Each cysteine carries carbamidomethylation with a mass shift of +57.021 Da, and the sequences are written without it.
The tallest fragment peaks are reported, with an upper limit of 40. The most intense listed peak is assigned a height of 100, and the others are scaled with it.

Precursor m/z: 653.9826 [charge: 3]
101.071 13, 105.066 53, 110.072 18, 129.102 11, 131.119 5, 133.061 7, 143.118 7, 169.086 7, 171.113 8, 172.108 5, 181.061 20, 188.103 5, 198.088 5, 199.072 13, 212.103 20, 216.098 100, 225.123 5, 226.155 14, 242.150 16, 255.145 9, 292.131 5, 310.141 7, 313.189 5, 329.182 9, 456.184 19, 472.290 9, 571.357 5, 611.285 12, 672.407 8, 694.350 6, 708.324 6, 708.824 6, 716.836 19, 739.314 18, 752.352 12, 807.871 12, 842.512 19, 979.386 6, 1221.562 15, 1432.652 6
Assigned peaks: y1 at 133.061, y4 at 456.184, y6 at 739.314, y10 at 1221.562, y10^2 at 611.285, y12 at 1432.652, y12^2 at 716.836, y13^2 at 752.352, b2 at 216.098, b3 at 329.182, y8-NH3 at 979.386, y12-NH3^2 at 708.324, y14-NH3^2 at 807.871, b2-H2O at 198.088, b2-NH3 at 199.072, a2 at 188.103, PN internal at 212.103, PK internal at 226.155, QI internal at 242.150, IQA internal at 313.189, PNPKQE internal at 694.350, Q immonium at 101.071, H immonium at 110.072, y12-NH3^2 13C at 708.824
Leading candidate: SQIQAPNPKQEPWHGEN, 0.99
Elemental formula: C85H126N26O28
Calculated mass: 1958.9235 Da
Precursor error: +1.3 ppm
Bond coverage: 8 of 16
Species: Homo sapiens
Residues whose order the peaks leave open: S1-Q2, P6-N7, P8-E11, P12-W13, H14-E16

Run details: The sample under study is from Homo sapiens. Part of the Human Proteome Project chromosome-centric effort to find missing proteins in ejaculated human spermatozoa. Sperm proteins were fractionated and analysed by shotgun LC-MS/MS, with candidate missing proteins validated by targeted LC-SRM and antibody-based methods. Recorded for this sample: material: ejaculated spermatozoa. Fragmentation | HCD.